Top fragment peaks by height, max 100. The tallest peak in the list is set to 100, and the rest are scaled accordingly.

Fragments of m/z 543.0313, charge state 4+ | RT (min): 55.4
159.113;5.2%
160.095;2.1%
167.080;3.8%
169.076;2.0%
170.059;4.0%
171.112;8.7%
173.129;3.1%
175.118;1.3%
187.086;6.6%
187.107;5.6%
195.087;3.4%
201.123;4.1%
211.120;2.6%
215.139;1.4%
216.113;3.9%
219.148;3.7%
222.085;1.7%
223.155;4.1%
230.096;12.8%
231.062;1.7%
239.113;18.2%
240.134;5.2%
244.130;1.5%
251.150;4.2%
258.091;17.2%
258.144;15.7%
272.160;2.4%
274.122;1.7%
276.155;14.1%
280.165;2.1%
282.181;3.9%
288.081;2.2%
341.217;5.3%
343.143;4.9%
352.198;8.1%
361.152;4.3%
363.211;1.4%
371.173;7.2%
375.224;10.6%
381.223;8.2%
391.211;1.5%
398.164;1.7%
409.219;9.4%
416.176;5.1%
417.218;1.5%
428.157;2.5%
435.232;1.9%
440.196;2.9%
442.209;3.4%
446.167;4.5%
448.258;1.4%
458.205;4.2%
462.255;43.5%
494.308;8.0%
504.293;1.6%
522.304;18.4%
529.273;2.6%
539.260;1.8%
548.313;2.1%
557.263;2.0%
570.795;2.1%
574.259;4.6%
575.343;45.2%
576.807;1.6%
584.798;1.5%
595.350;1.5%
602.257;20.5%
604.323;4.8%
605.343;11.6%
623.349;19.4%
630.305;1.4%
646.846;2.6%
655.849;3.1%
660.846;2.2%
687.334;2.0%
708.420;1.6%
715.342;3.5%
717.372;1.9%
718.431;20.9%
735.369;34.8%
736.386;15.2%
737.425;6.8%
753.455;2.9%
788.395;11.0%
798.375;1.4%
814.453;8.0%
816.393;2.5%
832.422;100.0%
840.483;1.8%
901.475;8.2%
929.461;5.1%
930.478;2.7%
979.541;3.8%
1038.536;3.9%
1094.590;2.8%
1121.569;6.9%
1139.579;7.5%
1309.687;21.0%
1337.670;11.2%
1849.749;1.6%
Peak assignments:
276.155: y2 +EK
375.224: y3 +V
462.255: y4 +S
575.343: y5 +L
735.369: y6 +C[+57.0215]
832.422: y7 +P
171.112: b2 +GI
272.160: b3 +T
409.219: b4 +H
522.304: b5 +L
623.349: b6 +T
1094.590: b10
1337.670: b12 +GW
258.144: y2-H2O
391.211: b4-H2O
504.293: b5-H2O
605.343: b6-H2O
381.223: a4
494.308: a5
1309.687: a12
159.113: int SV-CO
173.129: int LS-CO
187.107: int SV
201.123: int LS
211.120: int TH-CO
215.139: int IT
223.155: int HL-CO
230.096: int PC[+57.0215]-CO
231.062: int DD
239.113: int TH
244.130: int KD
251.150: int HL
258.091: int PC[+57.0215]
274.122: int C[+57.0215]L
288.081: int DDG
343.143: int C[+57.0215]LS-H2O
352.198: int ITH
361.152: int C[+57.0215]LS
371.173: int PC[+57.0215]L
416.176: int KDDG
458.205: int PC[+57.0215]LS
Plausible peptides: {"GITHLTIKDDGWPC[+57.0215]LSVEK": "near certain"}
Modifications: carbamidomethylation on C14; Molecular formula: C96H153N25O30S; Monoisotopic mass: 2168.0936 Da; Explained intensity: 68%; Bond coverage: 12 of 18; Protein match: Pyrroloquinoline quinone-dependent pyranose dehydrogenase beta-propeller domain-containing protein (SMACR_00649, A0A8S8ZSQ1); Organism: Sordaria macrospora; Neutral mass: 2168.096 Da; Order not fixed by the main ion series: G1-I2, I7-D10, G11-W12, E18-K19

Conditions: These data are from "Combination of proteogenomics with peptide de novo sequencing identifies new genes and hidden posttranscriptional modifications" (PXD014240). Biological source: Sordaria macrospora. Conditions of this sample: strain: R19027 (wild type); genotype: wild type; genome: PRJNA391581; material: mycelium; time: 7 days; medium: BMM liquid medium; method: trypsin digestion, pH 8. Digestion was done with trypsin.